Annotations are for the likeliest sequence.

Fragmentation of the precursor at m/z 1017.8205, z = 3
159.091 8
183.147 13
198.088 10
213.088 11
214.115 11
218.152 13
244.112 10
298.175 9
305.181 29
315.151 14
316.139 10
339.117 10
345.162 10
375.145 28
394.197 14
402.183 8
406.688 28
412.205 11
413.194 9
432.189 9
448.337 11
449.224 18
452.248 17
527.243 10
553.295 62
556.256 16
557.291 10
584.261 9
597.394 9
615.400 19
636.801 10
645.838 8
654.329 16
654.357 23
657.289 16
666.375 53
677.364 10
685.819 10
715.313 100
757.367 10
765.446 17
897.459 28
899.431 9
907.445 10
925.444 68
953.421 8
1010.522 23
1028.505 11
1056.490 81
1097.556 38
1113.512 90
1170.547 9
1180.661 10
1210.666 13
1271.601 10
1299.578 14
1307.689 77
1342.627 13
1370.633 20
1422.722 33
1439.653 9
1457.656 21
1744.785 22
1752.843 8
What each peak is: y2 +AK at 218.152; y3 +S at 305.181; y4 +F at 452.248; y5 +T at 553.295; y6 +L at 666.375; y7 +V at 765.446; y9 +NM at 1010.522; y10 +S at 1097.556; y11 +L at 1210.666; y12 +P at 1307.689; y12++ at 654.357; y13 +D at 1422.722; b5 at 715.313; b6++ +P at 406.688; b7 +L at 925.444; b8 +M at 1056.490; b9 +G at 1113.512; b10 +W at 1299.578; b11 +A at 1370.633; b11++ at 685.819; b12 +S at 1457.656; b15 +TAD at 1744.785; y12-NH3++ at 645.838; b7-H2O at 907.445; b12-H2O at 1439.653; a7 at 897.459; a10 at 1271.601; a11 at 1342.627; internal-PLS at 298.175; internal-MGW at 375.145; internal-SNMV at 432.189; immonium W at 159.091
Top hit: ERWENPLMGWASTADPLSNMVLTFSAK [almost certain]
Mods: none | Formula: C136H207N35O41S2 | Precursor error: -7.6 ppm | Bond coverage: 19 of 26 | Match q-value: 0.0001 | From protein: NADH dehydrogenase [ubiquinone] iron-sulfur protein 4, mitochondrial (Ndufs4, Q5XIF3) | Position in protein: 105-131 | Measured neutral mass: 3050.440 Da | Order not shown by the fragments: E1-N5, T13-A14, N19-M20, A26-K27

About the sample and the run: The sample analysed here came from Rattus norvegicus. Sample details: strain: Sprague-Dawley; material: liver tissue. Proteolytic enzyme: trypsin. Instrument | impact II.